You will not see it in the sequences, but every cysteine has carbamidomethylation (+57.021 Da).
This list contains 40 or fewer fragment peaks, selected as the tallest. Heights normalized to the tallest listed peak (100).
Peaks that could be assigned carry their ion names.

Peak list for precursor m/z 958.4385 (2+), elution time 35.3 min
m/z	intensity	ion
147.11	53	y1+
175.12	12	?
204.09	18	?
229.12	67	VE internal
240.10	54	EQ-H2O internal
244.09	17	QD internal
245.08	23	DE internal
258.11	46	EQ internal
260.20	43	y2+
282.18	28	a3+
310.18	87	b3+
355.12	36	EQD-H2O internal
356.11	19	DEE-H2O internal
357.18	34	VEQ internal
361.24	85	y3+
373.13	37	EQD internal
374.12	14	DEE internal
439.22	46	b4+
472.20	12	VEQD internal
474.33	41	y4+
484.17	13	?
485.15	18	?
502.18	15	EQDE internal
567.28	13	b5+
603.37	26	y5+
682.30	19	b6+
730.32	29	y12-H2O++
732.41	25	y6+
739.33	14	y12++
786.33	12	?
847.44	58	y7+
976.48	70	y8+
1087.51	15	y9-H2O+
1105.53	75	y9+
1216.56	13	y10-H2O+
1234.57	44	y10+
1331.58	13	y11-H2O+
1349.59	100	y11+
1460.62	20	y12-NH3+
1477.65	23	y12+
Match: (-17.03)-QVVEQDEEEDEELTLK, very strong, 99%
PTMs: cyclisation to pyroglutamate on the N-terminus
Error: +2.2 ppm
Share of listed intensity explained: 95%
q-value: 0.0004
Species: Homo sapiens
Observed mass: 1914.862 Da
Residues the ladder does not order: Q1-V3

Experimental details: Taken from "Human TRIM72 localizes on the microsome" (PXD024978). The sample comes from Homo sapiens. Sample conditions: strain: HEK293T; material: TRIM72-bound microvesicle fraction (size exclusion chromatography); genotype: overexpression of 2xStrep-tagged human TRIM72; time: 48 h after transfection; extract: streptactin affinity purification and size exclusion fraction, FASP digest. Cleavage enzyme: trypsin. How were the spectra acquired? On Q Exactive, using HCD.